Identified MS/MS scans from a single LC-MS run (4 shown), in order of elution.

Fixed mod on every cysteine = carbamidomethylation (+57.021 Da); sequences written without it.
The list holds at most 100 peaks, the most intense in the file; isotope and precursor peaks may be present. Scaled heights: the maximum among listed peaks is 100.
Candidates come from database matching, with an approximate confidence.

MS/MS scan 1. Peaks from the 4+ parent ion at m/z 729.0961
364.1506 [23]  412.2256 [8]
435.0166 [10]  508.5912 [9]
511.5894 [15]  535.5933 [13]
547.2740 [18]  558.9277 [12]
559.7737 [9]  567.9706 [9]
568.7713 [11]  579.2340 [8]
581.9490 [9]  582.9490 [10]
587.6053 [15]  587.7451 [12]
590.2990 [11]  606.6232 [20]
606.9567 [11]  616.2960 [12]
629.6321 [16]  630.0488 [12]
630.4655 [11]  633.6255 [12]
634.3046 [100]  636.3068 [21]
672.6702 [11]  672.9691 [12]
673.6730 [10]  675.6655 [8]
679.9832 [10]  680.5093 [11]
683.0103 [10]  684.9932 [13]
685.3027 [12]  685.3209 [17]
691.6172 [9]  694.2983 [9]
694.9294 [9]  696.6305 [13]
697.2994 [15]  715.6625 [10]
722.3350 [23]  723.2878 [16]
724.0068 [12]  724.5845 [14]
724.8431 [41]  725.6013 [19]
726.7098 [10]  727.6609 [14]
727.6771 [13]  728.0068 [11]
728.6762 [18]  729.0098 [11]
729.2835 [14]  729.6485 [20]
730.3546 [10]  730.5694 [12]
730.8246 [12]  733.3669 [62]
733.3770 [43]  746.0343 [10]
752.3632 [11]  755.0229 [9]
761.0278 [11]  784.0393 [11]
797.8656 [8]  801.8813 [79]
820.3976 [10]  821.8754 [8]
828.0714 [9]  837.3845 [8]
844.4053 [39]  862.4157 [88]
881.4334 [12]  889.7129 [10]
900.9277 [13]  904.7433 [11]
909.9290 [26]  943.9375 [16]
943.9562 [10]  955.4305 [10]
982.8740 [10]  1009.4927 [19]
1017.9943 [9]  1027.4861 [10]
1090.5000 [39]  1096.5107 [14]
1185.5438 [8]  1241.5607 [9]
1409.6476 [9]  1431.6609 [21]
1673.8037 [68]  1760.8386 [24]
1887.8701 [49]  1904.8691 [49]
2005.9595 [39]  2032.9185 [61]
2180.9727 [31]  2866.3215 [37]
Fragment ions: int SFE 364.1506; y5 547.2740; b16^3 587.6053; b17^3 606.6232; b17^3 isotope 606.9567; y6-18 616.2960; y6 634.3046; parent-18^4 724.5845; parent-17^4 724.8431; y7 733.3770; b14^2 801.8813; y8-18 844.4053; y8 862.4157; b17-17^2 900.9277; b18-18^2 943.9375; y9 1009.4927; y10 1096.5107; b15 1673.8037; b16 1760.8386; b18-17 1887.8701; b18 1904.8691; b20 2180.9727
Best hit: GAHSHKECHQFLVAASGSFEVSLDDGK
Certainty: probable, 90%
Next best: none found
Precursor mass error: +1.4 ppm | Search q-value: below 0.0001 | Protein: WxcM-like domain-containing protein (D1631_01845, A0A3M7TBE8)

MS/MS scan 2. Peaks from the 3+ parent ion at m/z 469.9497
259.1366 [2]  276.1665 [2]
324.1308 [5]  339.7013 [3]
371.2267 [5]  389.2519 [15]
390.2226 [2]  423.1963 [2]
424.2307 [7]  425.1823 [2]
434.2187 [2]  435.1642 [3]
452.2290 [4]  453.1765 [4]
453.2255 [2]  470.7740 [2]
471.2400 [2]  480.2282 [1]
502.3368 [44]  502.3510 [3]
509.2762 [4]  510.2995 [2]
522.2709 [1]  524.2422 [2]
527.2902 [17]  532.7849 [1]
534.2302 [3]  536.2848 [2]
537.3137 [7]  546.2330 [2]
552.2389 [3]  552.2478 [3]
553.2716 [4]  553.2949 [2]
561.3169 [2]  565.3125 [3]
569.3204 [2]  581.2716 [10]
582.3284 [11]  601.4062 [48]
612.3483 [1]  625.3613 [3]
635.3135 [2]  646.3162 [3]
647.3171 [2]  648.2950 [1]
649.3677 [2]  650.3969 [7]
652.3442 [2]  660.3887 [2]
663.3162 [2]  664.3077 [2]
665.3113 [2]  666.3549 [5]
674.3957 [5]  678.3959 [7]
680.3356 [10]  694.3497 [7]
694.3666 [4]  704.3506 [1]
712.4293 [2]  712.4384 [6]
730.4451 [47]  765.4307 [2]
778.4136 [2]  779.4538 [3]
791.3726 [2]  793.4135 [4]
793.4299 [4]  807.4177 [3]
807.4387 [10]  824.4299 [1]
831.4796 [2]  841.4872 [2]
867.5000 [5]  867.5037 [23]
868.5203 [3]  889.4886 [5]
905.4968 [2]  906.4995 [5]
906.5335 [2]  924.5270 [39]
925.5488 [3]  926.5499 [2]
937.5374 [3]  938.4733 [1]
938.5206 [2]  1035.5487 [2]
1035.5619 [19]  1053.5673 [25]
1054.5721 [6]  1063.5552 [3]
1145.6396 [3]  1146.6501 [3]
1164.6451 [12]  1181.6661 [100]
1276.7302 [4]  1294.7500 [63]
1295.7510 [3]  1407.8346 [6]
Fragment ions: y2 276.1665; int EGH 324.1308; b6^2 339.7013; int LKE 371.2267; y3 389.2519; int GHEV 423.1963; int KEGH 452.2290; int EGHE 453.1765; y4 502.3368; b9^2 510.2995; y9^2 527.2902; y10-18^2 582.3284; y5 601.4062; a6 650.3969; b6-18 660.3887; b6 678.3959; y6-18 712.4384; y6 730.4451; b7 807.4387; y7 867.5037; b8-17 889.4886; b8 906.4995; y8 924.5270; y9-18 1035.5619; y9 1053.5673; y9 isotope 1054.5721; y10-17 1164.6451; y10 1181.6661; y11-18 1276.7302; y11 1294.7500; y11 isotope 1295.7510; parent 1407.8346
Best hit: LLKEGHEVILTR
Certainty: secure, 99%
Next best: none found
Precursor mass error: +1.9 ppm | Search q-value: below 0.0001 | Protein: Response regulator (D1632_14230, A0A3M7LB39)

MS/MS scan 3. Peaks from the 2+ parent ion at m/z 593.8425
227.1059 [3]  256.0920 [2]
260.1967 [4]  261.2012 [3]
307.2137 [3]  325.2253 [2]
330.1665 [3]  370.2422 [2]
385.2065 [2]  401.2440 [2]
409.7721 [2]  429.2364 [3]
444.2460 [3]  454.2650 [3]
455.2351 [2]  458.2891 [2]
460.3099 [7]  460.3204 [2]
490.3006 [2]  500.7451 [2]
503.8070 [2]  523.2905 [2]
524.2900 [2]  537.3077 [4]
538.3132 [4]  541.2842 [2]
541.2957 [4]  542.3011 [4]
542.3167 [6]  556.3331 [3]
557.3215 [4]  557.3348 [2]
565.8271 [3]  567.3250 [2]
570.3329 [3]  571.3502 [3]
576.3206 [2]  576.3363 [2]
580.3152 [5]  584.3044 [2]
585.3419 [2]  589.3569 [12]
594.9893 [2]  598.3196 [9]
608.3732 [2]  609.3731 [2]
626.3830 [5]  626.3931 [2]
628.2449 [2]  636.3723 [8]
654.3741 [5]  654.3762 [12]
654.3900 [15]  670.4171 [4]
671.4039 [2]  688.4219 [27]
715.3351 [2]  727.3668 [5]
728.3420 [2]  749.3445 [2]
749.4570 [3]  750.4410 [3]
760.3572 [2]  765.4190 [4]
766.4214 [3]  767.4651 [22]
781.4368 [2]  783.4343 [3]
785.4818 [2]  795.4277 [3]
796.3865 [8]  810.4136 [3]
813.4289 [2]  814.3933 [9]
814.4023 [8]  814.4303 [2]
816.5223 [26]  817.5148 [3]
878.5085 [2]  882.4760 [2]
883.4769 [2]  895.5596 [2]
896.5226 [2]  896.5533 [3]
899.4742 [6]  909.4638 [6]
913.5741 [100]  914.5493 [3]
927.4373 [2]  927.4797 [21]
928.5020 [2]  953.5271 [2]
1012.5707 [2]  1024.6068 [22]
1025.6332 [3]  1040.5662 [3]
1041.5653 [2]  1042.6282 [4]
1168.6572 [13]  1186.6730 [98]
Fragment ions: b3-18 256.0920; y2 260.1967; int PKV 325.2253; int ESL 330.1665; int VESL 429.2364; int KVES 444.2460; int EPKV 454.2650; b9-18^2 455.2351; y4 460.3099; int PKVES 541.2957; y10-18^2 556.3331; y5-18 571.3502; b6-18 580.3152; y5 589.3569; b6 598.3196; y6-18 670.4171; y6-17 671.4039; y6 688.4219; b7 727.3668; b8-18 796.3865; b8 814.3933; y7 816.5223; y8-18 895.5596; y8-17 896.5533; b9-18 909.4638; y8 913.5741; b9 927.4797; a10 1012.5707; y9-18 1024.6068; b10 1040.5662; b10 isotope 1041.5653; y9 1042.6282; parent 1186.6730
Best hit: GSEPKVESLLK
Certainty: secure, 99%
Next best: none found
Precursor mass error: +8.4 ppm | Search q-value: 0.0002

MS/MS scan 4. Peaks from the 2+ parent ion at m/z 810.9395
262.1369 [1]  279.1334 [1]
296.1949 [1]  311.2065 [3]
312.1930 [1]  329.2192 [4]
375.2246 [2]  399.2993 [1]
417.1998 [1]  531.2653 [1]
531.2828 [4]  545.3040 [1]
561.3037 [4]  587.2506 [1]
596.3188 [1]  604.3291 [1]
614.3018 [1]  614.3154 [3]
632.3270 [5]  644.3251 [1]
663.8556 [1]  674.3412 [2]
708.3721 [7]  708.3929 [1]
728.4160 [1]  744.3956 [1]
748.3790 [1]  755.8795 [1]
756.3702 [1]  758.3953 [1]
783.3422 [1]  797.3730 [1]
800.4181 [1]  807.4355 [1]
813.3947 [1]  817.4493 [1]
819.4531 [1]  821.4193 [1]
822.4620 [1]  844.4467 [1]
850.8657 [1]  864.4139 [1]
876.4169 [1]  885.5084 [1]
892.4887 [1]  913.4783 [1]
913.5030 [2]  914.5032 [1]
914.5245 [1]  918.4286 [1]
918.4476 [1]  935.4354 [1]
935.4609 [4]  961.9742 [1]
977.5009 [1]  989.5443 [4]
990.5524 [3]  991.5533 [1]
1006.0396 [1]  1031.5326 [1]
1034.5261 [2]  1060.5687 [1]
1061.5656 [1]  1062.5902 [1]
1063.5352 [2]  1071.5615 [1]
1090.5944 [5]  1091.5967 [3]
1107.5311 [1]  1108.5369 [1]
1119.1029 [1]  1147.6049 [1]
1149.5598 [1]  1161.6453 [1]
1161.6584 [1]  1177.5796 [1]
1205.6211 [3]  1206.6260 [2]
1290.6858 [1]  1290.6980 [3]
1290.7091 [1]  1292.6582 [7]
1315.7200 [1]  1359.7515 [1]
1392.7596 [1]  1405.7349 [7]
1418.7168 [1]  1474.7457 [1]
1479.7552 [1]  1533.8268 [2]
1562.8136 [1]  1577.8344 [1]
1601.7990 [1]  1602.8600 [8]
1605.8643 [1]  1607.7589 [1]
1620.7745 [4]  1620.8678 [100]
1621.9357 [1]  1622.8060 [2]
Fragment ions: y2 262.1369; b3-18 311.2065; b3-17 312.1930; b3 329.2192; y3 375.2246; int LSDT 417.1998; b5 531.2828; y4 561.3037; a6 604.3291; b6-18 614.3154; b6 632.3270; y5 708.3721; int PAIFWL 728.4160; b8 800.4181; a9 885.5084; y7 892.4887; b9 913.5030; b9 isotope 914.5032; y8 989.5443; y8 isotope 990.5524; y8 2nd isotope 991.5533; b10 1060.5687; b10 isotope 1061.5656; y9 1090.5944; y9 isotope 1091.5967; y10 1205.6211; y10 isotope 1206.6260; y11 1292.6582; y12 1405.7349; b13 1474.7457; y13 1533.8268; parent 1620.8678
Best hit: SKLSDTPAIFWLDK
Certainty: secure, 99%
Next best: none found
Precursor mass error: +5.3 ppm | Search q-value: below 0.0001 | Protein: Isocitrate dehydrogenase [NADP] (D1632_09180, A0A3M7LB53)

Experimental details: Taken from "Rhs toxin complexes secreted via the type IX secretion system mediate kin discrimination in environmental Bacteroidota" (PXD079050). Organism(s): Chryseobacterium nematophagum. The study asks how Rhs toxin complexes (RtnA, RtnB, RtnC) of Chryseobacterium nematophagum are secreted and whether secretion depends on the type IX secretion system. Culture supernatant proteins (secretomes) from wild type and a T9SS mutant were compared by label-free proteomics, three replicates each. Sample details: material: culture supernatant (secreted proteins); time: overnight culture; extract: TCA precipitation. The peptides come from proteins digested with trypsin. These spectra were measured on timsTOF HT.